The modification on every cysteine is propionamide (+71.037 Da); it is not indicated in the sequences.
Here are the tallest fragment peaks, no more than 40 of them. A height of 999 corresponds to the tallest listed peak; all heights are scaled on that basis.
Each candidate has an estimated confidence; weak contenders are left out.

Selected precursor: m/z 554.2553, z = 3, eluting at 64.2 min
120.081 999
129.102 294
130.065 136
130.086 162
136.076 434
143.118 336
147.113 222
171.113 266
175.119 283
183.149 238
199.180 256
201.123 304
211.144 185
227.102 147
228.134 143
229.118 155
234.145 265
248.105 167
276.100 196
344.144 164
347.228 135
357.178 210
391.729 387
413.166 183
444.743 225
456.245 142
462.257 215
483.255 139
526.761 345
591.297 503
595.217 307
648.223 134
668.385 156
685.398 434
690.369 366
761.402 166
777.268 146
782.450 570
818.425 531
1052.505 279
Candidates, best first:
1. TCGFDFTGAVEDISK [firm]
Calculated mass: 1659.7450 Da; Mass error: -0.6 ppm; Neutral mass: 1659.744 Da
Matched peaks: y1+ = 147.11, y2+ = 234.15, y3+ = 347.23, y4+ = 462.26, y5+ = 591.30, y6+ = 690.37, y7+ = 761.40, y8+ = 818.43, b2+ = 276.10, b5+ = 595.22, y1-H2O+ = 129.10, y1-NH3+ = 130.09, a2+ = 248.11, int GAV = 228.13, int VED = 344.14, int GAVE = 357.18, F immonium = 120.08

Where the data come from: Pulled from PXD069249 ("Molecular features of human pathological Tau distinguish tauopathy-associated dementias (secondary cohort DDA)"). The sample originates from Homo sapiens. Enzyme used for proteolysis: trypsin. Fragmentation: HCD; instrument: Q Exactive HF.